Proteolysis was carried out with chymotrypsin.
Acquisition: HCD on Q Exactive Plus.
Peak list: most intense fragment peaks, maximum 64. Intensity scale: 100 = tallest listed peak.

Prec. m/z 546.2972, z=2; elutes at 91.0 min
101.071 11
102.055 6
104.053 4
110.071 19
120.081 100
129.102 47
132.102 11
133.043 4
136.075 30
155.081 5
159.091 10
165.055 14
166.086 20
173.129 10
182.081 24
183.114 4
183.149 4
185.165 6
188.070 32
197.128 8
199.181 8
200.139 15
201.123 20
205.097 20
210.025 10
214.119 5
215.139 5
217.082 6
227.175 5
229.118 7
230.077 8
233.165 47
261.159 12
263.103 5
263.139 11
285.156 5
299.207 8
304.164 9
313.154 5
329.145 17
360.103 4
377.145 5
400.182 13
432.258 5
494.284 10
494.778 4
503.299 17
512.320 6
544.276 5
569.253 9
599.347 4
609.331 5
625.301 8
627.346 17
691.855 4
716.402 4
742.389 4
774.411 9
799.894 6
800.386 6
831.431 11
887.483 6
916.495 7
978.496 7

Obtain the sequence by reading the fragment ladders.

Precursor: m/z 546.2972; charge: 2+; neutral mass: 1090.580 Da.

y ladder (C-terminus first), start = water + proton (19.018):
y1 205.097: +186.079 = W
y2 304.164: +99.067 = V
y3 432.258: +128.094 = K
y4 503.299: +71.041 = A
y6 716.402: +213.103 = a gap, perhaps G + R, or N + V
y7 831.431: +115.029 = D
y8 978.496: +147.065 = F
Final y -> MH+: 113.09 = L/I

b ladder, read from the N-terminal end, beginning with a proton (1.007):
b2 261.159: +260.152 = a gap, perhaps F + L/I
b? 887.483: +626.324 = a stretch that the mass alone does not identify
The gap from the last b ion to the whole peptide (MH+, less water) is 186.09, which corresponds to W

From these steps alone: LFD<gap 213.103>AKVW. L = Leu or Ile.

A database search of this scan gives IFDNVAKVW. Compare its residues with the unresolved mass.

The gap of 213.103 is NV, calculated 213.111.
The whole peptide comes to 1090.581 Da, against 1090.580 measured.

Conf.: 99%
Ion assignments: immonium F (120.081) | immonium W (159.091) | y1 (205.097) | a2 (233.165) | b2 (261.159) | internal NVA (285.156) | internal VAK (299.207) | y2 (304.164) | internal DNV (329.145) | internal FDN (377.145) | internal DNVA (400.182) | y3 (432.258) | y4 (503.299) | y6 (716.402) | y7 (831.431) | b8 (887.483) | y8 (978.496)